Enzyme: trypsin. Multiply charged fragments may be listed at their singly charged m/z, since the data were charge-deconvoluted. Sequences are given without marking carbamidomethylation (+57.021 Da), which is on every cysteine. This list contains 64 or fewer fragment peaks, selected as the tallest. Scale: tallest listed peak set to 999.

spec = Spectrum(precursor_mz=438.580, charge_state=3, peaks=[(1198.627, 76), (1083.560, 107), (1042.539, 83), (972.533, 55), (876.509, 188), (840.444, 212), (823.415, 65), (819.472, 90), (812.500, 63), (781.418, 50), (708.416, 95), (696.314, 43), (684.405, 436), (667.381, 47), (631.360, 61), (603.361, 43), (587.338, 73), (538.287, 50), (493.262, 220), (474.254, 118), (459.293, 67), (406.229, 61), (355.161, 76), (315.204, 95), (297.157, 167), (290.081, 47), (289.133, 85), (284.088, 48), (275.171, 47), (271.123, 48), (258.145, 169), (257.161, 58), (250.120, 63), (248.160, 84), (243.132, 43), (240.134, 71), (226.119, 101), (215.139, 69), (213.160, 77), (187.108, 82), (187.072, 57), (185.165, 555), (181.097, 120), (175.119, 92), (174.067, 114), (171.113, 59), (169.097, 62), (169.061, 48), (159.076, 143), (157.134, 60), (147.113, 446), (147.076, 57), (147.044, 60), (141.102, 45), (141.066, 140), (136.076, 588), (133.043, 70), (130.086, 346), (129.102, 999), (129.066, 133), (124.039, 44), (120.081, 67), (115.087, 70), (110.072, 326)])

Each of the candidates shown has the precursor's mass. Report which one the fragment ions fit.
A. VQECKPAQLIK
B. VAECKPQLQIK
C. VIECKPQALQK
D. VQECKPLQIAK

C: VIECKPQALQK.

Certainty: very strong, 99%
Assignments: 129.102 (y1-H2O+), 130.086 (y1-NH3+), 133.043 (immonium C(cam)), 147.113 (y1+), 185.165 (a2+), 213.160 (b2+), 257.161 (y2-H2O+), 258.145 (y2-NH3+), 275.171 (y2+), 297.157 (internal-PQA), 459.293 (y4+), 667.381 (y6-NH3+), 684.405 (y6+), 812.500 (y7+), 972.533 (y8+), 1083.560 (y9-H2O+)